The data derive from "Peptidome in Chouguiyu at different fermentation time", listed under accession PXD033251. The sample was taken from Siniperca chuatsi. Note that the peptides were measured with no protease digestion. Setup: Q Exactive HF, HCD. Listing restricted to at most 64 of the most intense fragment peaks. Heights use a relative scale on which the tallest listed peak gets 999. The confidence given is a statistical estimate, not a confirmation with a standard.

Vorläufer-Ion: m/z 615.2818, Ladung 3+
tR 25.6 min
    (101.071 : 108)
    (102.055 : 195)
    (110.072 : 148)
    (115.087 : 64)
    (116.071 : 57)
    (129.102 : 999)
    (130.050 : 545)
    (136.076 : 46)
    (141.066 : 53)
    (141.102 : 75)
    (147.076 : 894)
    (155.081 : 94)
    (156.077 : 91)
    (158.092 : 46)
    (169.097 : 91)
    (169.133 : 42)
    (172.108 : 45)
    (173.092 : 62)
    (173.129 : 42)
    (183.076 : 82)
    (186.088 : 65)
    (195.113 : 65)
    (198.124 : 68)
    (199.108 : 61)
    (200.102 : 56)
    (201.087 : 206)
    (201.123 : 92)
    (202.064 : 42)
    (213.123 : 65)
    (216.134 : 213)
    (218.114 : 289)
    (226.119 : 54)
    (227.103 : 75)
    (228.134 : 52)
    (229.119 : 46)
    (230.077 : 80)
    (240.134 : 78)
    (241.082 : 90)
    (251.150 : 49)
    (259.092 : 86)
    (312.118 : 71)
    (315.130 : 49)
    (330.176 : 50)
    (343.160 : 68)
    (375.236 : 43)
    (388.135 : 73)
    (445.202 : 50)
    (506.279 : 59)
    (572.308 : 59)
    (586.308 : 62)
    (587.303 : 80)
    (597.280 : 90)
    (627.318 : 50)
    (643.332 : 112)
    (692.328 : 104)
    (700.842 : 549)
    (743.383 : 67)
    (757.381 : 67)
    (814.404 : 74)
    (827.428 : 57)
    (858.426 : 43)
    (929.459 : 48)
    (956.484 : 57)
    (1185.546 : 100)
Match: QAEEAEEQANTHMSRL (0.90)
Mods: none
Molecular formula: C73H118N24O30S
Calculated monoisotopic mass: 1842.8166 Da
Intensity explained: 13%
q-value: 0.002
Precursor neutral mass: 1842.824 Da
Matched peaks: 375.236: y3, 506.279: y4, 643.332: y5, 858.426: y7, 929.459: y8, 200.102: b2, 183.076: b2-NH3, 312.118: b3-NH3, 101.071: a1, 172.108: a2, 102.055: Imm-E, 110.072: Imm-H